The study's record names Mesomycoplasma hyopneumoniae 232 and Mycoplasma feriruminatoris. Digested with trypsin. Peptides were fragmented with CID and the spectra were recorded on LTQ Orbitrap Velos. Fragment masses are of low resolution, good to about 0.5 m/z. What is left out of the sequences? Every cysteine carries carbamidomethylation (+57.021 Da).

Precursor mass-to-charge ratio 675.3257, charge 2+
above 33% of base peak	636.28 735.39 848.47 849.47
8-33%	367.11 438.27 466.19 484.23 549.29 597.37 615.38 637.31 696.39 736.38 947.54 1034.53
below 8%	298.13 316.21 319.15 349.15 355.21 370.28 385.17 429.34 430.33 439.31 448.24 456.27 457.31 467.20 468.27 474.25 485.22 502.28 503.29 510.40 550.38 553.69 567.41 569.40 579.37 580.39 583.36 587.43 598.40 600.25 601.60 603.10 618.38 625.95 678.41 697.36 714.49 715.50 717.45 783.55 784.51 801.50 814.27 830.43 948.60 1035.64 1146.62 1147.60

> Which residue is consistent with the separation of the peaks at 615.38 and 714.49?
It works out to 99.11, which fits valine (V) (residue mass 99.07).

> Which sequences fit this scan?
1. EGESVIVSTEDGK: almost certain, 99%

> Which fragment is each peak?
319.15	y3+
448.24	y4+
549.29	y5+
636.28	y6+
735.39	y7+
848.47	y8+
947.54	y9+
1034.53	y10+
316.21	b3+
502.28	b5+
615.38	b6+
714.49	b7+
430.33	y4-H2O+
618.38	y6-H2O+
717.45	y7-H2O+
830.43	y8-H2O+
298.13	b3-H2O+
385.17	b4-H2O+
484.23	b5-H2O+
597.37	b6-H2O+
696.39	b7-H2O+
783.55	b8-H2O+
503.29	b5+ M+1
550.38	y5+ M+1
598.40	b6-H2O+ M+1
637.31	y6+ M+1
697.36	b7-H2O+ M+1
736.38	y7+ M+1
849.47	y8+ M+1
948.60	y9+ M+1
1035.64	y10+ M+1